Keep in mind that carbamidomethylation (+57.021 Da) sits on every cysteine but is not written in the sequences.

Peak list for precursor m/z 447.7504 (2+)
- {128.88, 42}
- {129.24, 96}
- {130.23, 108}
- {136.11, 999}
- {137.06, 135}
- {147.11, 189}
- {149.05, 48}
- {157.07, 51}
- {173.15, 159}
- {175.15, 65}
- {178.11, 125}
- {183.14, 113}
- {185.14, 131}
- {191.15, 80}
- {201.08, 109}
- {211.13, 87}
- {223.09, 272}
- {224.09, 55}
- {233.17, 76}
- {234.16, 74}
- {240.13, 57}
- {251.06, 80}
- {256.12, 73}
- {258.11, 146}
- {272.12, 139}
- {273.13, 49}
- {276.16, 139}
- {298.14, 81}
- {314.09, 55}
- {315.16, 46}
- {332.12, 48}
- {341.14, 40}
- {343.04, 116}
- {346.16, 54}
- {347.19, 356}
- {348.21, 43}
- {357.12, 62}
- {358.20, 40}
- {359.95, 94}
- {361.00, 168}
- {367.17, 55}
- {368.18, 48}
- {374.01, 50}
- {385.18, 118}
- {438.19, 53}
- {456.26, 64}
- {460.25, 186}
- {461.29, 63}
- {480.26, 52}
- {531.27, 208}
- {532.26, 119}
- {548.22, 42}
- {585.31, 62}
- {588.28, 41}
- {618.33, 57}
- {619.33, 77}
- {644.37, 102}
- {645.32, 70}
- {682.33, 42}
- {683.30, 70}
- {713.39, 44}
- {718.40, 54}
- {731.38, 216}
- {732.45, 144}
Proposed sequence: YSLALAEK
Estimated confidence: 99%
Mods: none
Calculated monoisotopic mass: 893.4858 Da
Precursor mass error: +0.5 ppm
Backbone bonds with an ion: 7 of 7
From protein: Cytochrome P450 (Tery_0181, Q11A02)
Position in protein: 411-418
Organism: Trichodesmium erythraeum
Precursor neutral mass: 893.486 Da
Stretches of unproven order: none
Peak annotations: y1+ = 147.11; y2+ = 276.16; y3+ = 347.19; y4+ = 460.25; y5+ = 531.27; y6+ = 644.37; y7+ = 731.38; b2+ = 251.06; b5+ = 548.22; b6+ = 619.33; y2-H2O+ = 258.11; y7-H2O+ = 713.39; b3-H2O+ = 346.16; a2+ = 223.09; y4+ isotope = 461.29

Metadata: In terms of species, the sample is from Trichodesmium erythraeum IMS101. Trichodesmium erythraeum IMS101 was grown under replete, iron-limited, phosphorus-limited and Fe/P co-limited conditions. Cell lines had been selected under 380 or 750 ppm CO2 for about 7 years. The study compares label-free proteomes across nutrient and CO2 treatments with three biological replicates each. Conditions of this sample: strain: IMS101. enzyme=trypsin. Analysis was carried out on Orbitrap Fusion. Fragment m/z values are accurate only to about 0.5.